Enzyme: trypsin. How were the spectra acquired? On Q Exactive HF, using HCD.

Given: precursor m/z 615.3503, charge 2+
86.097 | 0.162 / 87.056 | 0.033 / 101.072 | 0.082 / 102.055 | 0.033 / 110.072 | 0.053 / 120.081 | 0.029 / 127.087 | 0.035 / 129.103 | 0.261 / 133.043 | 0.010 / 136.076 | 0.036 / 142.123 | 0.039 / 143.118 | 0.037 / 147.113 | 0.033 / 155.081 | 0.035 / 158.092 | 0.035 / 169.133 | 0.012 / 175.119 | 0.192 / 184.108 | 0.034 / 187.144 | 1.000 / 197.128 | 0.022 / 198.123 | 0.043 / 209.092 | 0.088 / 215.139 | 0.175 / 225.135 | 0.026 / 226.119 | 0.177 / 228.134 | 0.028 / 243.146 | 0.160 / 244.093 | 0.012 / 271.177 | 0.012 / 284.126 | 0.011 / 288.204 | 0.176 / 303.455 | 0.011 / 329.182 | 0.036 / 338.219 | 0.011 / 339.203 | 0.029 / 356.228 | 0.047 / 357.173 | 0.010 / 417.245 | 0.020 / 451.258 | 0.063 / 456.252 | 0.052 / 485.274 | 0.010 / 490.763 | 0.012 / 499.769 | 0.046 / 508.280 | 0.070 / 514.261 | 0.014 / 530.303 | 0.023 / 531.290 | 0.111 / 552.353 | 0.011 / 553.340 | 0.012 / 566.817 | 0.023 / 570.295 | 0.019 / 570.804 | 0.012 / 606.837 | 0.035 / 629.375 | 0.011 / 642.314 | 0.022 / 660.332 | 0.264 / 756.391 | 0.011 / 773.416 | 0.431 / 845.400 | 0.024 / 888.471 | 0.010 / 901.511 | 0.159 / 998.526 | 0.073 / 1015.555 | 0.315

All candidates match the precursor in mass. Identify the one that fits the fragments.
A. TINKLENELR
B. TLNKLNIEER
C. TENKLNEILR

Answer: A

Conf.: near certain, 99%
Ion assignments:
m/z 187.144: a2
m/z 773.416: y6
m/z 1015.555: y8
m/z 660.332: y5
m/z 175.119: y1
m/z 288.204: y2
m/z 215.139: b2
m/z 86.097: L/I immonium
m/z 243.146: internal-NK
m/z 901.511: y7
m/z 531.290: y4
m/z 998.526: y8-NH3
m/z 508.280: y8 2+
m/z 451.258: y7 2+
m/z 356.228: internal-INK
m/z 499.769: y8-NH3 2+
m/z 329.182: b3
m/z 606.837: parent-NH3 2+
m/z 158.092: y1-NH3
m/z 102.055: E immonium
m/z 87.056: N immonium
m/z 228.134: internal-IN
m/z 197.128: b2-H2O
m/z 417.245: y3
m/z 514.261: y4-NH3
m/z 271.177: y2-NH3
m/z 244.093: internal-EN
m/z 553.340: b5-NH3
m/z 756.391: y6-NH3
m/z 552.353: b5-H2O
m/z 485.274: internal-NKLE